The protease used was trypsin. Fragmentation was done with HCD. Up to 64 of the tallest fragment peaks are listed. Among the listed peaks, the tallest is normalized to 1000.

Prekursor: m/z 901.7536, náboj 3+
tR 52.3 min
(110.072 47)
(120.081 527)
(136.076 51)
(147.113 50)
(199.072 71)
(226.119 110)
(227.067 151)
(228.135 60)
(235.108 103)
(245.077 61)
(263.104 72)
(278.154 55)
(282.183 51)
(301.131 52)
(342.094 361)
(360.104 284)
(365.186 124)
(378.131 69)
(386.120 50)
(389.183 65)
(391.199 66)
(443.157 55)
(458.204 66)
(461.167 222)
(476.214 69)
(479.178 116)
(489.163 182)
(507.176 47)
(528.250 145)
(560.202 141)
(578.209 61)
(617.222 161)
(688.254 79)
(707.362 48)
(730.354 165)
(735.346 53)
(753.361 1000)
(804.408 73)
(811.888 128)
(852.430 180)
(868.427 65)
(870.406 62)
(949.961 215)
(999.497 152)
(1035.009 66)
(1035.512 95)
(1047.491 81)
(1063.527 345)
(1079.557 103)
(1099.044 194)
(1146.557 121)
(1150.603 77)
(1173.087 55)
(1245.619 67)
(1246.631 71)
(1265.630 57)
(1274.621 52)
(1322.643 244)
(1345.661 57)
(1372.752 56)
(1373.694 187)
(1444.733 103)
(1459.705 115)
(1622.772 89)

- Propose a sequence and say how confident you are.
  EDDFAGAVYIYHGDAGGIVPQYSMK
Confidence: 0.99

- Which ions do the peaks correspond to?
  147.11: y1+ | 278.15: y2+ | 365.19: y3+ | 528.25: y4+ | 753.36: y6+ | 852.43: y7+ | 1079.56: y10+ | 1150.60: y11+ | 1265.63: y12+ | 1322.64: y13+ | 1459.71: y14+ | 730.35: y14++ | 1622.77: y15+ | 811.89: y15++ | 868.43: y16++ | 949.96: y17++ | 999.50: y18++ | 1035.01: y19++ | 1063.53: y20++ | 1099.04: y21++ | 245.08: b2+ | 360.10: b3+ | 507.18: b4+ | 578.21: b5+ | 735.35: y6-H2O+ | 227.07: b2-H2O+ | 342.09: b3-H2O+ | 489.16: b4-H2O+ | 560.20: b5-H2O+ | 617.22: b6-H2O+ | 688.25: b7-H2O+ | 479.18: a4+ | 226.12: internal PQ | 228.14: internal GAV | 235.11: internal DF-CO | 263.10: internal DF | 301.13: internal YH | 378.13: internal DDF | 389.18: internal PQY | 391.20: internal GAVY | 476.21: internal PQYS | 110.07: immonium H | 120.08: immonium F | 136.08: immonium Y | 1035.51: y19++ M+1